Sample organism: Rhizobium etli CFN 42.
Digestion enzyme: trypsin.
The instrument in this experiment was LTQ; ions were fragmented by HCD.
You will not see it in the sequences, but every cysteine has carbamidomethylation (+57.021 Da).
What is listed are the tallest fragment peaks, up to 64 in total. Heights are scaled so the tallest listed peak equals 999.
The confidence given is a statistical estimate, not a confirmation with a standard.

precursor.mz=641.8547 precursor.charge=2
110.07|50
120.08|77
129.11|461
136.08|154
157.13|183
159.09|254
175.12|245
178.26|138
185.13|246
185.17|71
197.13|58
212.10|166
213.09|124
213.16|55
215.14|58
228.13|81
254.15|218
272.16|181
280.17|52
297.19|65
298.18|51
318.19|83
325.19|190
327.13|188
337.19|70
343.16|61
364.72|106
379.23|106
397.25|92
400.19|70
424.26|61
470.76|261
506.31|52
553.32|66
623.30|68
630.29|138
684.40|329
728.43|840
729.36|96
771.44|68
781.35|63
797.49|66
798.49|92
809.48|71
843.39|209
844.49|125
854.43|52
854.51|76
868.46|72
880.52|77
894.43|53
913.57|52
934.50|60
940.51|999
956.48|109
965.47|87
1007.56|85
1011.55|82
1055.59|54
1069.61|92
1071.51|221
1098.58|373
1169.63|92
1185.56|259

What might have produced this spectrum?
IASAPDPETLLR, probability 99%

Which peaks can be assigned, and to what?
157.13 a2 | 175.12 y1 | 185.13 b2 | 197.13 int(TL-H2O) | 213.09 int(PD) | 215.14 int(TL) | 254.15 b3-H2O | 272.16 b3 | 325.19 b4-H2O | 364.72 y6^2 | 470.76 y8^2 | 728.43 y6 | 940.51 y8 | 1011.55 y9 | 1098.58 y10

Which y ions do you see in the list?
y1, y6, y8, y9 and y10.

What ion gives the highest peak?
m/z 940.51 is y8: the last 8 residues (PDPETLLR), charge 1+.